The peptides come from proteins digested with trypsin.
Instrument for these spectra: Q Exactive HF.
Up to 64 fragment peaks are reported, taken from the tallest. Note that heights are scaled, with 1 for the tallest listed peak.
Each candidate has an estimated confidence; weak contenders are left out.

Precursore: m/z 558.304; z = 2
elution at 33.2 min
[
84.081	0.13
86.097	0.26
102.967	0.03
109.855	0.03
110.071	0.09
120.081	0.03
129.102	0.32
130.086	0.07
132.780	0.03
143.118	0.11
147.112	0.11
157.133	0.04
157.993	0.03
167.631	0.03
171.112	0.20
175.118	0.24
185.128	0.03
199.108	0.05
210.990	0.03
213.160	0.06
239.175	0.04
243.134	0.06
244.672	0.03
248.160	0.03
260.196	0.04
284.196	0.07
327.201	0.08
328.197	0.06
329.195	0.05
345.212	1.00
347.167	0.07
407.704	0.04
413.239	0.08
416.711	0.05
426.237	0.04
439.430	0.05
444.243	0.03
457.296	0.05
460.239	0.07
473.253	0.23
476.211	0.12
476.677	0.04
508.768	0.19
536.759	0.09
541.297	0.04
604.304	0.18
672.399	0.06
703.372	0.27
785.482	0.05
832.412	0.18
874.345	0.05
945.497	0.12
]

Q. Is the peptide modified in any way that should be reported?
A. No reportable modification.

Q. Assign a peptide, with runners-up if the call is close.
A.
- VALEVKEGDR (prob. 99%)

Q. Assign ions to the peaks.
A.
mz,ion
84.081,immonium K-NH3
86.097,immonium L/I
143.118,a2
157.133,internal-AL-CO
171.112,b2
175.118,y1
185.128,internal-AL
243.134,internal-LE
284.196,b3
347.167,y3
407.704,y7-H2O²⁺
413.239,b4
416.711,y7²⁺
473.253,y8²⁺
476.211,y4
508.768,y9²⁺
604.304,y5
703.372,y6
832.412,y7
945.497,y8

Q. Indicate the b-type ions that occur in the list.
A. b2, b3 and b4.

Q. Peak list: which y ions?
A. y1, y3, y4, y5, y6, y7, y8 and y9.

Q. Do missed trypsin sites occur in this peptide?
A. n = 1; after K6.

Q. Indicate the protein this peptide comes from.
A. Co-chaperonin GroES (groES, A0ABM5LTG4), residues 54 to 63.